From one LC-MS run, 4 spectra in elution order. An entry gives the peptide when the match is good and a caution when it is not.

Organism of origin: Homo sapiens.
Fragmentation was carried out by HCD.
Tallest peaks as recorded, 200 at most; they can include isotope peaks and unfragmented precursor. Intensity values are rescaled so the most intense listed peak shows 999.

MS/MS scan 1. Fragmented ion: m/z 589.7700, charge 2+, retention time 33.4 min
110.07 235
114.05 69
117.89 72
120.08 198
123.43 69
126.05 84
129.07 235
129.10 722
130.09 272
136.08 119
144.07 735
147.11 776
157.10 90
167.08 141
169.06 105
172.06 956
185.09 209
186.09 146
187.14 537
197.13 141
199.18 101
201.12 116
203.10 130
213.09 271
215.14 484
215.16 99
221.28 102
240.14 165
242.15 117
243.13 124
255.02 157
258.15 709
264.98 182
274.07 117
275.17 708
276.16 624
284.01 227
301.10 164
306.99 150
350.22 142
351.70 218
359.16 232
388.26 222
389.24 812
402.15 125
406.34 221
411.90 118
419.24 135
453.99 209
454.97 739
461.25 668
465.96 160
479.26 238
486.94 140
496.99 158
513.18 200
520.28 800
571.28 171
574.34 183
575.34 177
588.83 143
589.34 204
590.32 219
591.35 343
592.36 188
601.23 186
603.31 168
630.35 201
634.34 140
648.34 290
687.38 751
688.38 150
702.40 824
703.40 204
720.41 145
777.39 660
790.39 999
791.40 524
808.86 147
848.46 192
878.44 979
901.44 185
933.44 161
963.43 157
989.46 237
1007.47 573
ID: (+42.01)-EETEQMIEK (confidence 99%)
Organism: Homo sapiens; Order taken from the database: none
Marked peaks: 147.11 y1, 276.16 y2, 389.24 y3, 520.28 y4, 648.34 y5, 777.39 y6, 878.44 y7, 1007.47 y8, 172.06 b1, 301.10 b2, 402.15 b3, 129.10 y1-H2O, 130.09 y1-NH3, 258.15 y2-H2O, 989.46 y8-H2O, 513.18 b4-H2O, 144.07 a1, 359.16 internal-TEQ

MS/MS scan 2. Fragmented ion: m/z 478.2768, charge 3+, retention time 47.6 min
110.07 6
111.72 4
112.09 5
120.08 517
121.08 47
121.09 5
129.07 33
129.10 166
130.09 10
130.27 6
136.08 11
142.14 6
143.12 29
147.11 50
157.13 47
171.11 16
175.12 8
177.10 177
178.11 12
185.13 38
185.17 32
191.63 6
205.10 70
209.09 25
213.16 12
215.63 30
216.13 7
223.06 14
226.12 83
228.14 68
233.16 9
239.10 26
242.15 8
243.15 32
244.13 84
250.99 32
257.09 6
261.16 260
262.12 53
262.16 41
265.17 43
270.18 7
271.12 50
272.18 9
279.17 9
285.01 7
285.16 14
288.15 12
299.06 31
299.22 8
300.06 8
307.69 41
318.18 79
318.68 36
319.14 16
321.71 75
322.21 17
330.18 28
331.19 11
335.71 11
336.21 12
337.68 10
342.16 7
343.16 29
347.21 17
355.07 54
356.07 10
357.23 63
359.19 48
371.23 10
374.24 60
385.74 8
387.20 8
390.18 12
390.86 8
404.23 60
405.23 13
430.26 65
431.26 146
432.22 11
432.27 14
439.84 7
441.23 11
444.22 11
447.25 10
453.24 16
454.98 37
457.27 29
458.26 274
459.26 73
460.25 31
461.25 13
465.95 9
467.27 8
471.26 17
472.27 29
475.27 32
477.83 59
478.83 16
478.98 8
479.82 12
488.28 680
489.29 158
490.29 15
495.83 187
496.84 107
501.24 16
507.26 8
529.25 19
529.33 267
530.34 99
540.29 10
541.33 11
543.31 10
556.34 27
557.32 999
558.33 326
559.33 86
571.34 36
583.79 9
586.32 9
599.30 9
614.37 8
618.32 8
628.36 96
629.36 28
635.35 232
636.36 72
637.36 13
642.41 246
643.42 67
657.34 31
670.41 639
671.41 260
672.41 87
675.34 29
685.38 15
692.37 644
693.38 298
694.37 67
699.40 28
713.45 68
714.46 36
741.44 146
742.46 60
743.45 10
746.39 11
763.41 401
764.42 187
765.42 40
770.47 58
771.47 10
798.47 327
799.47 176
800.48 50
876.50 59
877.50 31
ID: MRAVVLAGFGGLNK (confidence 99%)
Organism: Homo sapiens; Order taken from the database: M1-R2
Marked peaks: 147.11 y1, 261.16 y2, 374.24 y3, 431.26 y4, 488.28 y5, 635.35 y6, 318.18 y6^2, 692.37 y7, 763.41 y8, 876.50 y9, 288.15 b2, 359.19 b3, 458.26 b4, 557.32 b5, 279.17 b5^2, 670.41 b6, 335.71 b6^2, 741.44 b7, 371.23 b7^2, 798.47 b8, 129.10 y1-H2O, 130.09 y1-NH3, 243.15 y2-H2O, 244.13 y2-NH3, 471.26 y5-NH3, 618.32 y6-NH3, 675.34 y7-NH3, 746.39 y8-NH3, 271.12 b2-NH3, 342.16 b3-NH3, 441.23 b4-NH3, 540.29 b5-NH3, 331.19 a3, 430.26 a4, 529.33 a5, 642.41 a6, 713.45 a7, 472.27 p-H2O^3, 129.07 internal-AG, 143.12 internal-AV-CO, 157.13 internal-LA-CO, 171.11 internal-AV, 177.10 internal-GF-CO, 185.13 internal-LA, 185.17 internal-VL-CO, 205.10 internal-GF, 213.16 internal-VL, 228.14 internal-LN, 242.15 internal-LAG, 262.12 internal-GFG, 285.16 internal-GLN, 319.14 internal-GFGG, 112.09 imm R-NH3, 120.08 imm F, 121.08 imm F 13C, 178.11 internal-GF-CO 13C, 262.16 y2 13C, 318.68 y6^2 13C, 432.27 y4 13C, 459.26 b4 13C, 489.29 y5 13C, 490.29 y5 13C2, 530.34 a5 13C, 558.33 b5 13C, 559.33 b5 13C2, 636.36 y6 13C, 637.36 y6 13C2, 643.42 a6 13C, 671.41 b6 13C, 672.41 b6 13C2, 693.38 y7 13C, 714.46 a7 13C, 764.42 y8 13C, 765.42 y8 13C2, 799.47 b8 13C, 800.48 b8 13C2, 877.50 y9 13C

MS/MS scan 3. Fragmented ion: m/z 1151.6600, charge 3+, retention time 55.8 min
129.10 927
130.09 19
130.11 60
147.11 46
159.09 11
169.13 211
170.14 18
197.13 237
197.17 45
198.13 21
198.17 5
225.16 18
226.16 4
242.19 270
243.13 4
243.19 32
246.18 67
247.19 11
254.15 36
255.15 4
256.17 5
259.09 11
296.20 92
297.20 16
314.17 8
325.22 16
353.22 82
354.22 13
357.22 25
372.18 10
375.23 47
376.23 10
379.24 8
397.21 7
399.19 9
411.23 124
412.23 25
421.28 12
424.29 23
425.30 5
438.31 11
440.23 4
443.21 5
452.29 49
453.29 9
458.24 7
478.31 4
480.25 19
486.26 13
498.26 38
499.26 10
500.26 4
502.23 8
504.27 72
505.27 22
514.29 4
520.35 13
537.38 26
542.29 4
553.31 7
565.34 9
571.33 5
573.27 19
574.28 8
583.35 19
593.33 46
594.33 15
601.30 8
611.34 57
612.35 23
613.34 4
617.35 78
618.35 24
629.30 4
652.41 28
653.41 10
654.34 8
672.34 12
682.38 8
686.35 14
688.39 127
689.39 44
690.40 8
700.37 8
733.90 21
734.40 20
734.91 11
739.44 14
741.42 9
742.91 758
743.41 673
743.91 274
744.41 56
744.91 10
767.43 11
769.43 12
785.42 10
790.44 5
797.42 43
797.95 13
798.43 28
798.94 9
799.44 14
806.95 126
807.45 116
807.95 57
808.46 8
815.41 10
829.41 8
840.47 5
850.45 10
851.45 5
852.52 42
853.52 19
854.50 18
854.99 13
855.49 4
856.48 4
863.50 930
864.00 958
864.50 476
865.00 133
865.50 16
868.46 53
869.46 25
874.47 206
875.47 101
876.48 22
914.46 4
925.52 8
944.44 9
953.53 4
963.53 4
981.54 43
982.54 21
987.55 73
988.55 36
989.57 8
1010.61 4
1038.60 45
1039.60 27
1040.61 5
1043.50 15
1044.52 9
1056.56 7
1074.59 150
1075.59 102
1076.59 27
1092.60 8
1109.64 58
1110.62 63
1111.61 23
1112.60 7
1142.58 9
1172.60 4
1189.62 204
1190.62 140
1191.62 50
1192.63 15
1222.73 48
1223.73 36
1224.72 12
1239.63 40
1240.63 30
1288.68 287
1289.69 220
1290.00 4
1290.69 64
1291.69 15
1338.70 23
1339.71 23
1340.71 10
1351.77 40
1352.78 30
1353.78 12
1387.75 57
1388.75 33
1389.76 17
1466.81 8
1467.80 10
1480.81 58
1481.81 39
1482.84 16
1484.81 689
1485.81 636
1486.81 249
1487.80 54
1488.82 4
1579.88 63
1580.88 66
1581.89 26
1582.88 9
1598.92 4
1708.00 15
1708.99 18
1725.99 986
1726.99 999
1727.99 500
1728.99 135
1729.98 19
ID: RGVVEKLIGLYN(+0.98)QKKIKPVVDSLWALEEVK (confidence 35%); or RGVVEKLIGLYNQ(+0.98)KKIKPVVDSLWALEEVK (confidence 25%); or RGVVEKLIGLYNQKKIKPVVDSLWALEEVK with an M+1 precursor (confidence 25%)
Organism: Homo sapiens
Marked peaks (best match): 147.11 y1, 246.18 y2, 375.23 y3, 504.27 y4, 617.35 y5, 688.39 y6, 874.47 y7, 987.55 y8, 1074.59 y9, 1189.62 y10, 1288.68 y11, 1387.75 y12, 1484.81 y13, 742.91 y13^2, 806.95 y14^2, 1725.99 y15, 863.50 y15^2, 129.10 y1-H2O, 130.09 y1-NH3, 357.22 y3-H2O, 486.26 y4-H2O, 733.90 y13-H2O^2, 797.95 y14-H2O^2, 798.43 y14-NH3^2, 854.50 y15-H2O^2, 169.13 internal-PV-CO, 197.13 internal-PV, 226.16 internal-KP, 242.19 internal-KL, 243.13 internal-LE, 256.17 internal-GVV, 259.09 internal-EE, 296.20 internal-PVV, 314.17 internal-VVD, 325.22 internal-KPV, 372.18 internal-LEE, 411.23 internal-PVVD, 424.29 internal-KPVV, 438.31 internal-IKPV, 443.21 internal-ALEE, 458.24 internal-SLWA, 498.26 internal-PVVDS, 502.23 internal-DSLW, 611.34 internal-PVVDSL, 159.09 imm W, 130.11 y1-H2O 13C, 170.14 internal-PV-CO 13C, 198.13 internal-PV 13C, 243.19 internal-KL 13C, 247.19 y2 13C, 297.20 internal-PVV 13C, 376.23 y3 13C, 412.23 internal-PVVD 13C, 425.30 internal-KPVV 13C, 499.26 internal-PVVDS 13C, 505.27 y4 13C, 612.35 internal-PVVDSL 13C, 618.35 y5 13C, 689.39 y6 13C, 690.40 y6 13C2, 734.40 y13-H2O^2 13C, 734.91 y13-H2O^2 13C2, 743.41 y13^2 13C, 743.91 y13^2 13C2, 744.41 y13^2 13C3, 807.45 y14^2 13C, 807.95 y14^2 13C2, 808.46 y14^2 13C3, 864.00 y15^2 13C, 864.50 y15^2 13C2, 865.00 y15^2 13C3, 875.47 y7 13C, 876.48 y7 13C2, 988.55 y8 13C, 1075.59 y9 13C, 1076.59 y9 13C2, 1190.62 y10 13C, 1191.62 y10 13C2, 1192.63 y10 13C3, 1289.69 y11 13C, 1290.69 y11 13C2, 1291.69 y11 13C3, 1388.75 y12 13C, 1389.76 y12 13C2, 1485.81 y13 13C, 1486.81 y13 13C2, 1487.80 y13 13C3, 1726.99 y15 13C, 1727.99 y15 13C2, 1728.99 y15 13C3

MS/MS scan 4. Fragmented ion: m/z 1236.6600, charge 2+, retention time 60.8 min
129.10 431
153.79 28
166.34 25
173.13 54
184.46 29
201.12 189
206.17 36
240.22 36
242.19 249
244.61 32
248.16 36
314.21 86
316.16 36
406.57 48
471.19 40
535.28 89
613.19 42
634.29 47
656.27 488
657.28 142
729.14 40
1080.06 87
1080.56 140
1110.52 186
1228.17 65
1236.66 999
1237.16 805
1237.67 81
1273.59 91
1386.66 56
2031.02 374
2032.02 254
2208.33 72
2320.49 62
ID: SLLKPLGTYILYGSSNMVTGETK (confidence 90%)
Organism: Homo sapiens; Order taken from the database: S1-L2, P5-I10, G13-V18, T19-E21, T22-K23
Marked peaks: 248.16 y2, 535.28 y5, 1110.52 y11, 1273.59 y12, 1386.66 y13, 2031.02 y19, 1080.06 y20^2, 201.12 b2, 314.21 b3, 129.10 y1-H2O, 173.13 a2, 1228.17 p-NH3^2, 1236.66 p^2, 242.19 internal-LK, 1080.56 y20^2 13C, 1237.16 p^2 13C, 1237.67 p^2 13C2, 2032.02 y19 13C